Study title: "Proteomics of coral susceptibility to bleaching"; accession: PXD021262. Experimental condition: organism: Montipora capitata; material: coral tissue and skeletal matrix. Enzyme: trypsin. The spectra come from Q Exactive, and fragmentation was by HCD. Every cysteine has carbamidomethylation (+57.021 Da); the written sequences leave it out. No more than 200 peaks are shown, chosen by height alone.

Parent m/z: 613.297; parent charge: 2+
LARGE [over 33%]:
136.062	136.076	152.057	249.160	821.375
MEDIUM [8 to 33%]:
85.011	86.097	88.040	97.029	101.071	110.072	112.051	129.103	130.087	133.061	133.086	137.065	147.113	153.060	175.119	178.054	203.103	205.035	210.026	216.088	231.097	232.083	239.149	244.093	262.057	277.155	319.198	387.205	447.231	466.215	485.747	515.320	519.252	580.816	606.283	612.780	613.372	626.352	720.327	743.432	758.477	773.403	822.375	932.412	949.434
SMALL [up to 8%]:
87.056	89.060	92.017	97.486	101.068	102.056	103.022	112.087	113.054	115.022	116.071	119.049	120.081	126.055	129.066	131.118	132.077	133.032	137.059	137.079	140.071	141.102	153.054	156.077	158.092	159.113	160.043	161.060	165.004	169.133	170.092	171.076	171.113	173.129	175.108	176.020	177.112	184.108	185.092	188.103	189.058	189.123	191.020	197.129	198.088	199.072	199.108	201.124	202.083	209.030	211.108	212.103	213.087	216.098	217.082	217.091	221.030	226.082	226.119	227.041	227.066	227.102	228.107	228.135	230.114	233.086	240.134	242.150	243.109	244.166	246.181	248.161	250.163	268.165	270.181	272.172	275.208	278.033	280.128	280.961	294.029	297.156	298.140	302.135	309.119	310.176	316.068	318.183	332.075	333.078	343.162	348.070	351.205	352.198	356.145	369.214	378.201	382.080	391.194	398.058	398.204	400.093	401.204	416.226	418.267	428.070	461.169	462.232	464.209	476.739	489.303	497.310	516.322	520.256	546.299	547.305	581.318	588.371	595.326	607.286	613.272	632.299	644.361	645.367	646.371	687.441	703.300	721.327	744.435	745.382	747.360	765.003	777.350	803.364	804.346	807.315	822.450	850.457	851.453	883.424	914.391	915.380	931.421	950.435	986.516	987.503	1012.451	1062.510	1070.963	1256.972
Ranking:
- YLQTNSGASER [confident, 99%]
Modifications: none
Formula: C50H80N16O20
Explained intensity: 30%
Measured neutral mass: 1224.579 Da
Residues the ladder does not order: S9-E10
Annotated peaks:
175.12: y1 +R
391.19: y3 +SE
462.23: y4 +A
519.25: y5 +G
606.28: y6 +S
720.33: y7 +N
821.38: y8 +T
949.43: y9 +Q
1062.51: y10 +L
277.16: b2 +YL
158.09: y1-NH3
703.30: y7-NH3
803.36: y8-H2O
804.35: y8-NH3
931.42: y9-H2O
932.41: y9-NH3
466.22: y9-H2O 2+
387.21: b3-H2O
249.16: a2
198.09: int SGA-H2O
216.10: int SGA
86.10: imm L/I
87.06: imm N
101.07: imm Q
102.06: imm E
112.09: imm R-NH3
136.08: imm Y
137.08: imm Y iso1
250.16: a2 iso1
520.26: y5 iso1
607.29: y6 iso1
721.33: y7 iso1
822.38: y8 iso1
950.44: y9 iso1